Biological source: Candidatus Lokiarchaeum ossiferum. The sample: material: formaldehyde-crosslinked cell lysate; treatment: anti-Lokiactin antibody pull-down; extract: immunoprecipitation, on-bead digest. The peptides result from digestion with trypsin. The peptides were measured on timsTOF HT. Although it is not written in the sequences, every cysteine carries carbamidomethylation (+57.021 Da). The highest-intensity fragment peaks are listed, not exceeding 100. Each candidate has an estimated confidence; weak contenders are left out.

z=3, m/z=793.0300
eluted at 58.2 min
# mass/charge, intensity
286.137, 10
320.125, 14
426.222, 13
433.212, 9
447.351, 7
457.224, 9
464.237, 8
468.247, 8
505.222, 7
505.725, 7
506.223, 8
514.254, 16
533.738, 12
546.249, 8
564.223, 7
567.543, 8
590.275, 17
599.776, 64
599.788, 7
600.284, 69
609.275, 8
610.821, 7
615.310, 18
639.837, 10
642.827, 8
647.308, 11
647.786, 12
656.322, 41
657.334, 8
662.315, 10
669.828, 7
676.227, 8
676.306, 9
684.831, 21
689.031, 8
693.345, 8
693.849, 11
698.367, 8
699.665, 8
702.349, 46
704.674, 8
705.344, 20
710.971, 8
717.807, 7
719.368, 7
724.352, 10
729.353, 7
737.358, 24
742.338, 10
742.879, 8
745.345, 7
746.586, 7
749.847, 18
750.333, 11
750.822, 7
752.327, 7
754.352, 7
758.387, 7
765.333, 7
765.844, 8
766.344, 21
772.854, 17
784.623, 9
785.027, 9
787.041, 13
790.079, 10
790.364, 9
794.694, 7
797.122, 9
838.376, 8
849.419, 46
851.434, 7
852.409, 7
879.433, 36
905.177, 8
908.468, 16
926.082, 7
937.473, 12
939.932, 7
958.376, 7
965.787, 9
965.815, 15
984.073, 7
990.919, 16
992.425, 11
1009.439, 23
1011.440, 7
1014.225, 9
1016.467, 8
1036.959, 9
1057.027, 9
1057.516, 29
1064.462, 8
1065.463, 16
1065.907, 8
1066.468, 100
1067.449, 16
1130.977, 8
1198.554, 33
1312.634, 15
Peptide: IDNQHTGIFGDIGCFSFYGTK (99%)
Chemical formula: C107H153N27O33S
Precursor error: -6.9 ppm
Bonds covered: 13 of 20
Protein: UDP-4-amino-4-deoxy-L-arabinose--oxoglutarate aminotransferase (NEF87_003602, A0ABY6HYB9)
Location: 162-182
Species: Candidatus Lokiarchaeum
Observed mass: 2376.068 Da
Residues whose order the peaks leave open: I1-G7, T20-K21
Ion assignments:
  320.125 int FGD
  468.247 y4
  505.222 y8(2+)
  505.725 y8(2+) 13C
  506.223 y8(2+) 13C2
  533.738 y9(2+)
  590.275 y10(2+)
  599.776 b11(2+)
  615.310 y5
  647.308 b12-H2O(2+)
  647.786 y11(2+)
  656.322 b12(2+)
  676.306 y12(2+)
  684.831 b13(2+)
  702.349 y6
  749.847 y13(2+)
  766.344 b7
  787.041 parent-H2O(3+)
  838.376 b15(2+)
  849.419 y7
  851.434 a8
  879.433 b8
  992.425 y8-NH3
  1009.439 y8
  1036.959 b18(2+)
  1065.463 b19(2+)
  1066.468 y9
  1198.554 b11